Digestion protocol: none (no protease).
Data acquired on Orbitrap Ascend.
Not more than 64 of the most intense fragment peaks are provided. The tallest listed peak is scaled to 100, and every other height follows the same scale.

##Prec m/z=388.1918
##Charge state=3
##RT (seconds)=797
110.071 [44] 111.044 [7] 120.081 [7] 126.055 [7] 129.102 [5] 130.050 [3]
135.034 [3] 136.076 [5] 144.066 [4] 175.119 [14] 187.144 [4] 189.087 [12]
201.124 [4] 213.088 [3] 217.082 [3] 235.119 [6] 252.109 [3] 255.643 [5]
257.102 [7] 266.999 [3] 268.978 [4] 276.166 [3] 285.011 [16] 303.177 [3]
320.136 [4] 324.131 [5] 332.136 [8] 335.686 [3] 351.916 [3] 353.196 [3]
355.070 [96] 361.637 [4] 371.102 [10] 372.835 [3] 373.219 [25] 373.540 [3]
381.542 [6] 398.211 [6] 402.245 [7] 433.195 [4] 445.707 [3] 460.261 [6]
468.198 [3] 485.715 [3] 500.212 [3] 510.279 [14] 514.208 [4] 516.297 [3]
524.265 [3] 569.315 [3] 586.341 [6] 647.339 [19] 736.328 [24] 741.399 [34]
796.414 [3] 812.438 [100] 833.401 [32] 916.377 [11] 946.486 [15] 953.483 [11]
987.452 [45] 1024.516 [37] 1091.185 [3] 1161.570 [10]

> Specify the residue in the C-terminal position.
Arginine, R.

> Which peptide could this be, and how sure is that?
{"DTIGEHHPTR": "99%"}

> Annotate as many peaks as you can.
110.071 [imm(H)], 175.119 [y1+], 189.087 [a2+], 217.082 [b2+], 255.643 [y4++], 276.166 [y2+], 324.131 [internal GEH], 373.219 [y3+], 510.279 [y4+], 524.265 [y9++], 647.339 [y5+], 833.401 [y7+], 946.486 [y8+]

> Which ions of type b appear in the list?
b2.

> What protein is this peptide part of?
ALS2 C-terminal-like protein (ALS2CL, Q60I27), residues 174 to 183.

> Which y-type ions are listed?
y1, y2, y3, y4, y5, y7, y8 and y9.